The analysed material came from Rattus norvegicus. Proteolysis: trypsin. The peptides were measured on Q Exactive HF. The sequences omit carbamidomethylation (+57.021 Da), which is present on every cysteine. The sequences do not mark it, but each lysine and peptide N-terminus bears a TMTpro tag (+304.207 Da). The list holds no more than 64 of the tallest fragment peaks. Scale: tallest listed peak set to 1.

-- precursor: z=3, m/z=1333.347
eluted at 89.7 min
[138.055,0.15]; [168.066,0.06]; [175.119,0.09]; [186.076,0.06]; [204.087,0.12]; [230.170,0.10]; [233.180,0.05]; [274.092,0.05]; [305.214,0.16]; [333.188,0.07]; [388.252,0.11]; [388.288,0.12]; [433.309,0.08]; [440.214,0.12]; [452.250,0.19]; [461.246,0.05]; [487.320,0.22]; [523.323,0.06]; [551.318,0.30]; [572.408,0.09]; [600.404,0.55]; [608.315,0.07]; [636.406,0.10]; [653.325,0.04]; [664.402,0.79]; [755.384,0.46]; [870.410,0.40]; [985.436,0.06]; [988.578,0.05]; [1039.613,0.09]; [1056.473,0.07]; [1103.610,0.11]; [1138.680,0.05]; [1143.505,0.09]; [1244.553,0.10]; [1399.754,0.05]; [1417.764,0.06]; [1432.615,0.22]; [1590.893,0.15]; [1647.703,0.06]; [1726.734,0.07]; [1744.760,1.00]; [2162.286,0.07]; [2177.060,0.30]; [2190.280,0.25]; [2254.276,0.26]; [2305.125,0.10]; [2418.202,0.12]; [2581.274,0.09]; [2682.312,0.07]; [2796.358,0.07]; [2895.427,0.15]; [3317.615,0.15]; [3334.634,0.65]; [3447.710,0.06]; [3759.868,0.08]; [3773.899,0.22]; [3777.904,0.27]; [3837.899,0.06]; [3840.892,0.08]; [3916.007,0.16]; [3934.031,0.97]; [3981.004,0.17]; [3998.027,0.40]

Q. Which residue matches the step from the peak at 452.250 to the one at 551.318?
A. A residue mass of 99.068, that of valine (V), matches the observed gap of 99.068.

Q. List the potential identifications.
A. M(ox)VIPGGIDVNTYLQKPSQGMTSADDFFQGTR 99%

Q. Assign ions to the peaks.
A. 175.119: y1, 305.214: whole tag, 333.188: y3, 440.214: int PGGID, 452.250: b1, 461.246: y4, 487.320: b2-CH4SO, 523.323: a2, 551.318: b2, 600.404: b3-CH4SO, 608.315: y5, 636.406: a3, 664.402: b3, 755.384: y6, 870.410: y7, 985.436: y8, 988.578: b7, 1039.613: b8-CH4SO, 1056.473: y9, 1103.610: b8, 1138.680: b9-CH4SO, 1143.505: y10, 1244.553: y11, 1399.754: b11-H2O, 1417.764: b11, 1432.615: y13, 1647.703: y15, 1726.734: y16-H2O, 1744.760: y16, 2177.060: y17, 2190.280: b15-CH4SO, 2254.276: b15, 2305.125: y18, 2418.202: y19, 2581.274: y20, 2682.312: y21, 2796.358: y22, 2895.427: y23, 3317.615: y28-NH3, 3334.634: y28, 3447.710: y29, 3998.027: prec

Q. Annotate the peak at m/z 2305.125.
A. For m/z 2305.125, the assignment is y18: the last 18 residues (QKPSQGMTSADDFFQGTR), charge 1+.

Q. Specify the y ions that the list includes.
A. y1, y3, y4, y5, y6, y7, y8, y9, y10, y11, y13, y15, y16, y17, y18, y19, y20, y21, y22, y23, y28 and y29.